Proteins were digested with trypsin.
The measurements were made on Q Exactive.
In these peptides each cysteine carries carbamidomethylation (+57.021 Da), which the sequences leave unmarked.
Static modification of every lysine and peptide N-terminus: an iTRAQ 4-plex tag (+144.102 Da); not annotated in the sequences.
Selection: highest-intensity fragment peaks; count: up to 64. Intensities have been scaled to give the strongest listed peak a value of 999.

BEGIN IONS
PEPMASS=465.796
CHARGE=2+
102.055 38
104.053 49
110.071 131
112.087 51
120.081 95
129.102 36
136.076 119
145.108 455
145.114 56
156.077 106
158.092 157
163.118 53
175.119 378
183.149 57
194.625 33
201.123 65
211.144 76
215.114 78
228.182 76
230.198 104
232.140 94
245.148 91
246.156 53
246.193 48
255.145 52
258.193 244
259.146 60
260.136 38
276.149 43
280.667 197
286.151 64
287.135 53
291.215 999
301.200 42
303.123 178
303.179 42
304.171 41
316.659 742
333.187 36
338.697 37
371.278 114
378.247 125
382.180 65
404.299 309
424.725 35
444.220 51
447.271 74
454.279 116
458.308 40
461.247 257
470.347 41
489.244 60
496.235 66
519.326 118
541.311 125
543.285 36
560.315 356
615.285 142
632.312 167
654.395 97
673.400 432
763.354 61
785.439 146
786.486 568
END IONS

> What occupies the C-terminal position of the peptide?
Residue: arginine (R).

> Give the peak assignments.
175.119 = y1 +R, 232.140 = y2 +G, 303.179 = y3 +A, 461.247 = y5 +GT, 560.315 = y6 +V, 673.400 = y7 +I, 258.193 = b1 +L, 371.278 = b2 +I, 470.347 = b3 +V, 158.092 = y1-NH3, 215.114 = y2-NH3, 286.151 = y3-NH3, 444.220 = y5-NH3, 543.285 = y6-NH3, 230.198 = a1, 287.135 = int GTAG, 112.087 = imm R-NH3, 145.108 = tag ion

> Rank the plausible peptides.
LIVGTAGR (0.99)

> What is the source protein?
Mitotic checkpoint protein BUB3 (Bub3, Q9WVA3), residues 150 to 157.